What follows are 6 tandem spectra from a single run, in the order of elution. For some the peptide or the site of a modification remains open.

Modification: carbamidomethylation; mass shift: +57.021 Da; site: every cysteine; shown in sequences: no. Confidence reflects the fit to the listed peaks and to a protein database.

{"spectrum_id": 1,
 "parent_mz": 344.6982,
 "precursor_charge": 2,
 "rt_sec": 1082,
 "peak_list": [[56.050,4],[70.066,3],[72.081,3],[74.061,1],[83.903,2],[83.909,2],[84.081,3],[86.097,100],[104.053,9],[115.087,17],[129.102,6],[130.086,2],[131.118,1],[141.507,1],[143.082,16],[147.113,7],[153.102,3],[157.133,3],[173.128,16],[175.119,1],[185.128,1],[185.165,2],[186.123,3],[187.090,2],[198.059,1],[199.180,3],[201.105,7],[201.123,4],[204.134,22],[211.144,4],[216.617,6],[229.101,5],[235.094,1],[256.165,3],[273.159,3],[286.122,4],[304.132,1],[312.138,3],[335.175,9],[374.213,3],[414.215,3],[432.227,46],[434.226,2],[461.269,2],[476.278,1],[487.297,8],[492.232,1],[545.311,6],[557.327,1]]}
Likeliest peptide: AAIPMGK at M+1 (high)
Mods: none
Chemical formula: C30H54N8O8S
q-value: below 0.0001
Explained peaks: 70.066 is P immonium, 84.081 is K-NH3 immonium, 86.097 is L/I immonium, 104.053 is M immonium, 115.087 is a2, 129.102 is y1-H2O, 130.086 is y1-NH3, 143.082 is b2, 147.113 is y1, 157.133 is AI-CO internal, 185.128 is AI internal, 186.123 is y2-H2O, 201.105 is PM-CO internal, 204.134 is y2, 211.144 is IP internal, 216.617 is y4²⁺, 229.101 is PM internal, 256.165 is b3, 273.159 is y5²⁺, 286.122 is PMG internal, 335.175 is y3, 414.215 is y4-H2O, 432.227 is y4, 545.311 is y5

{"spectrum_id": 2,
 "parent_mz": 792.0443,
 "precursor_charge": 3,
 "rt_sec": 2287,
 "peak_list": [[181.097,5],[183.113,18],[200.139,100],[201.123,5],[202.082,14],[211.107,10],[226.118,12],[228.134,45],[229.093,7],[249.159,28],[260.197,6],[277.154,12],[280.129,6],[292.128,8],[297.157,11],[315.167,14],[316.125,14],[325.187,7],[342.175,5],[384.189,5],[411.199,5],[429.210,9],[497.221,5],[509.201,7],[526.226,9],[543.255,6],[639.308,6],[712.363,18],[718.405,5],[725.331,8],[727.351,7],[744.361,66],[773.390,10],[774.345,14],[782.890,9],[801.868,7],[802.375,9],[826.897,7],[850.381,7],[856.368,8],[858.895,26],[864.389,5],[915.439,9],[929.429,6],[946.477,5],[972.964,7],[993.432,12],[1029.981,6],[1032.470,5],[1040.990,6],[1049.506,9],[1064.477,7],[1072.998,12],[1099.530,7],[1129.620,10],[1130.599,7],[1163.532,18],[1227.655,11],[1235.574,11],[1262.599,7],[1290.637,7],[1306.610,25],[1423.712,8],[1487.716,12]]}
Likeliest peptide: NLSNNINDPQVGIHMSCM[+15.9949]AIK at M+2 (fairly high)
Mods: oxidation on M18
Chemical formula: C97H162N30O33S3
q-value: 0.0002
Explained peaks: 183.113 is LS-H2O internal, 200.139 is a2, 201.123 is LS internal, 202.082 is SN internal, 211.107 is b2-NH3, 226.118 is PQ internal, 228.134 is b2, 229.093 is NN internal, 260.197 is y2, 297.157 is b3-H2O, 315.167 is b3, 316.125 is SNN internal, 325.187 is PQV internal, 342.175 is NNI internal, 411.199 is b4-H2O, 429.210 is b4, 497.221 is y8²⁺, 526.226 is b5-NH3, 543.255 is b5, 639.308 is b6-NH3, 712.363 is y13-CH4SO²⁺, 725.331 is y6, 744.361 is y13²⁺, 801.868 is y14²⁺, 802.375 is y14²⁺ isotope, 826.897 is y15-CH4SO²⁺, 850.381 is y15-NH3²⁺, 856.368 is y7, 858.895 is y15²⁺, 915.439 is y16²⁺, 929.429 is y8-CH4SO, 993.432 is y8, 1064.477 is y19-NH3²⁺, 1072.998 is y19²⁺, 1163.532 is y10, 1262.599 is y11, 1423.712 is y13-CH4SO, 1487.716 is y13

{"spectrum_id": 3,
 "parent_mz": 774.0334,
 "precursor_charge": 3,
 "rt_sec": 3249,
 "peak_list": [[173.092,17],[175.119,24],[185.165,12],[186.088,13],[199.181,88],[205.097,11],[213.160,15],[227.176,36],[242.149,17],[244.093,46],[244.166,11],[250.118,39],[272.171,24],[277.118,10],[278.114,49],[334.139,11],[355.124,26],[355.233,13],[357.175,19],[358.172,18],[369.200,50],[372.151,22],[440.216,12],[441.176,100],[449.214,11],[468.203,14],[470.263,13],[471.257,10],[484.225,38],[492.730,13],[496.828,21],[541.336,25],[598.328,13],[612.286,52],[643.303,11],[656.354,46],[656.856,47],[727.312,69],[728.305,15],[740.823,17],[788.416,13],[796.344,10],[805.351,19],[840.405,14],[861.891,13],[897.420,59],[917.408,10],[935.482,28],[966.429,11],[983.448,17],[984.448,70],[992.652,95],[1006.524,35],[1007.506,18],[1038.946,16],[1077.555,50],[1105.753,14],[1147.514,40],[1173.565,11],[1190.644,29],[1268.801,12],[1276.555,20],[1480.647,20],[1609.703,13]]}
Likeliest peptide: LLQDQIEGFEYSGIDQN[+0.9840]GHR (high)
Mods: deamidation on N17
Chemical formula: C100H150N28O36
Error: +0.7 ppm
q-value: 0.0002
Explained peaks: 175.119 is y1, 199.181 is a2, 205.097 is GF internal, 227.176 is b2, 242.149 is LQ internal, 244.093 is QD internal, 277.118 is FE internal, 334.139 is EGF internal, 355.233 is b3, 357.175 is LQD internal, 369.200 is y3, 372.151 is QDQ internal, 449.214 is y8²⁺, 470.263 is b4, 484.225 is y4, 492.730 is y9²⁺, 598.328 is b5, 612.286 is y5, 727.312 is y6, 740.823 is y13²⁺, 796.344 is y14-H2O²⁺, 805.351 is y14²⁺, 840.405 is y7, 861.891 is y15²⁺, 897.420 is y8, 917.408 is y16-NH3²⁺, 966.429 is y9-H2O, 983.448 is y17²⁺, 984.448 is y9, 1038.946 is y18-NH3²⁺, 1147.514 is y10, 1173.565 is b10, 1276.555 is y11, 1480.647 is y13, 1609.703 is y14

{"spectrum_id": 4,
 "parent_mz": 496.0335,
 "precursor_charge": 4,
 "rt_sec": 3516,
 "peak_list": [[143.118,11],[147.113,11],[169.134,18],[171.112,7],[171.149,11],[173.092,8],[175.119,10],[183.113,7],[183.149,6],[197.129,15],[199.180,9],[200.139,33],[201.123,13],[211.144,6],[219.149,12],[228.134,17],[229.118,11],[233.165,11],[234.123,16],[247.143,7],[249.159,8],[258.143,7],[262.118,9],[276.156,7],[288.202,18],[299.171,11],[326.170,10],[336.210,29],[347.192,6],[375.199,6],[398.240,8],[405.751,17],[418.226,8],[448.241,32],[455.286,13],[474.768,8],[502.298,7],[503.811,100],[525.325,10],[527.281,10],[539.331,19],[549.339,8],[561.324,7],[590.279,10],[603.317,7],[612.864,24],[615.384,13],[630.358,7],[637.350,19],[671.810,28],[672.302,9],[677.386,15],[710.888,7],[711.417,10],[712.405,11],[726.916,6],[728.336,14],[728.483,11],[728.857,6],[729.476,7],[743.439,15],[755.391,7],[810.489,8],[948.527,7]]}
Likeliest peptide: NIAVEVEFAPVVSVPRPR at M+2 (high)
Mods: none
Chemical formula: C90H147N25O25
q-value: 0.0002
Explained peaks: 143.118 is AV-CO internal, 169.134 is PV-CO internal, 171.112 is AV internal, 175.119 is y1, 197.129 is PV internal, 200.139 is a2, 201.123 is VE-CO internal, 228.134 is b2, 229.118 is VE internal, 299.171 is b3, 336.210 is y9³⁺, 398.240 is b4, 405.751 is y7²⁺, 455.286 is y8²⁺, 503.811 is y9²⁺, 525.325 is y4, 527.281 is b5, 539.331 is y10²⁺, 612.864 is y11²⁺, 677.386 is y12²⁺, 726.916 is y13²⁺, 755.391 is b7, 810.489 is y7

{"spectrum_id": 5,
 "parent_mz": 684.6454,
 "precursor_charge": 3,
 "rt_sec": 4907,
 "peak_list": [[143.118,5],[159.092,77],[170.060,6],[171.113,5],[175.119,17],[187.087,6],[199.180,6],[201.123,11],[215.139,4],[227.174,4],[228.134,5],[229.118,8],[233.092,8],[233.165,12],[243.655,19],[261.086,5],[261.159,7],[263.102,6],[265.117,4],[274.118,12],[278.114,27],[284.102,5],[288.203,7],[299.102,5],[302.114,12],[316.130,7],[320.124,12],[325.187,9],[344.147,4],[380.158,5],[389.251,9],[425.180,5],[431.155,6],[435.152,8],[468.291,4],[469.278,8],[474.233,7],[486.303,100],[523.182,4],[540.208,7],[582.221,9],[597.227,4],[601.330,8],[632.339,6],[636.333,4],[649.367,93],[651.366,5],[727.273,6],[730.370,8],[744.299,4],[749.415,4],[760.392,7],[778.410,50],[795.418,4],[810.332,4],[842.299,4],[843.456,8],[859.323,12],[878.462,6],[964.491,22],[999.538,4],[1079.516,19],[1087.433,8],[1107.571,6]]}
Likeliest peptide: YNFDGFDIDWEYPTLR at M+1 (high)
Mods: none
Chemical formula: C97H127N21O29
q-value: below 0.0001
Explained peaks: 159.092 is W immonium, 175.119 is y1, 201.123 is DI-CO internal, 215.139 is TL internal, 229.118 is DI internal, 243.655 is y4²⁺, 261.086 is b2-NH3, 263.102 is FD internal, 274.118 is DW-CO internal, 278.114 is b2, 288.203 is y2, 302.114 is DW internal, 316.130 is WE internal, 320.124 is FDG internal, 325.187 is y5²⁺, 344.147 is DID internal, 389.251 is y3, 425.180 is b3, 431.155 is DWE internal, 435.152 is DGFD internal, 468.291 is y4-H2O, 469.278 is y4-NH3, 474.233 is y7-NH3²⁺, 486.303 is y4, 523.182 is b4-NH3, 540.208 is b4, 597.227 is b5, 632.339 is y5-NH3, 649.367 is y5, 727.273 is b6-NH3, 744.299 is b6, 760.392 is y6-H2O, 778.410 is y6, 842.299 is b7-NH3, 859.323 is b7, 964.491 is y7, 1079.516 is y8, 1087.433 is b9

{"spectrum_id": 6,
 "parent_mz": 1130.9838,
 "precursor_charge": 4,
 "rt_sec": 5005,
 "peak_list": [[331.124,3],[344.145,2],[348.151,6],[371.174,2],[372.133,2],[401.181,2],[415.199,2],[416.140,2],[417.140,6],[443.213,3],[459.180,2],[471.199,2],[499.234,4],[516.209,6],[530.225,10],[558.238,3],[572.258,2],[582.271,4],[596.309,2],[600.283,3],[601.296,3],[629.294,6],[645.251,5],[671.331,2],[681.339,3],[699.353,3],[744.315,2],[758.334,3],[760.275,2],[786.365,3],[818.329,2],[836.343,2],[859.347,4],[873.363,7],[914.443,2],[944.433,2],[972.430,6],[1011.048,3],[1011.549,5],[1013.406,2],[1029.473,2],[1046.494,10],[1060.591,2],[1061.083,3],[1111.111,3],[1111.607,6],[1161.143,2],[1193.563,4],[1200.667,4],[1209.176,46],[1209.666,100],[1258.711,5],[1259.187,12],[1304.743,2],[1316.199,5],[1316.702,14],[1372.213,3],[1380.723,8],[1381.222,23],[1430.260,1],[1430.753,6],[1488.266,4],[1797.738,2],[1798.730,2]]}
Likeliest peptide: DGNEFCIATHPDNYYSTGYWTATDCNSLAFPICQTVSQN at M+3 (low)
Explained peaks: 331.124 is y3-NH3, 348.151 is y3, 416.140 is b4, 1013.406 is b18-NH3²⁺, 1029.473 is y9-NH3, 1046.494 is y9, 1193.563 is y10, 1797.738 is b15, 1798.730 is b15 isotope

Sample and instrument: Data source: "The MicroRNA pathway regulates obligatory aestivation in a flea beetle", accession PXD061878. The sample was taken from Psylliodes chrysocephalus. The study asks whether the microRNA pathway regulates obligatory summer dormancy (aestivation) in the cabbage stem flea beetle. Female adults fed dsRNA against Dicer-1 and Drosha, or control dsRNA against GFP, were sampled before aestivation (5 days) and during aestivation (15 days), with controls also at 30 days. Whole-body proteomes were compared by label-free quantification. The sample: material: whole body, adult females (pool of 4). Proteins were proteolysed with trypsin. For these measurements the instrument was Q Exactive and fragmentation was done by HCD.